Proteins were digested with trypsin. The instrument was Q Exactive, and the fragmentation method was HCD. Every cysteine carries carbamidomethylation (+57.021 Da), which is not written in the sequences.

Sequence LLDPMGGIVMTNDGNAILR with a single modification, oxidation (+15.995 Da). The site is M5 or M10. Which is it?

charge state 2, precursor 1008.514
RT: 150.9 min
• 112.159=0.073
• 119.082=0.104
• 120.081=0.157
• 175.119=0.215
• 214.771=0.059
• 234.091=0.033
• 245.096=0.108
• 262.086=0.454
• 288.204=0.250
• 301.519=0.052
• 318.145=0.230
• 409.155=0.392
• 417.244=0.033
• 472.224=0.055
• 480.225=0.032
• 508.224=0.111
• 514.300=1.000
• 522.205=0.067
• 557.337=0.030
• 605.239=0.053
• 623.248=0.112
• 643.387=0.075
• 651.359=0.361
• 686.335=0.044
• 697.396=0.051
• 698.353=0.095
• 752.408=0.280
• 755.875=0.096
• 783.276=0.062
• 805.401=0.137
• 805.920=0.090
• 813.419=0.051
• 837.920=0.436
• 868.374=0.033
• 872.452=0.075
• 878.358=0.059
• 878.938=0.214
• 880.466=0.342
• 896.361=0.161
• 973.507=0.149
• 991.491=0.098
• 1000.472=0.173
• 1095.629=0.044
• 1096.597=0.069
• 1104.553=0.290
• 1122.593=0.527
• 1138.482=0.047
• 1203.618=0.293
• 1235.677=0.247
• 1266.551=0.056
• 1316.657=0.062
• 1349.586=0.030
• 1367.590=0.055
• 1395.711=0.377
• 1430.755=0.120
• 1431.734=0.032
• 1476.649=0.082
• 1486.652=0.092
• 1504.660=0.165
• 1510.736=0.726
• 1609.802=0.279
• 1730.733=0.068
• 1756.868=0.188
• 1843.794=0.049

On the basis of y10+ at 1104.553, y11+ at 1203.618 and y14+ at 1430.755, the site that fits is M5, not M10. So it is M5: LLDPM(+15.99)GGIVMTNDGNAILR.

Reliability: very high, 99%
Fragment annotation: {"175.119": "y1+", "288.204": "y2+", "643.387": "y6+", "805.920": "y16-CH4SO++", "813.419": "b8+", "837.920": "y16++", "872.452": "y8+", "973.507": "y9+", "1104.553": "y10+", "1203.618": "y11+", "1430.755": "y14+"}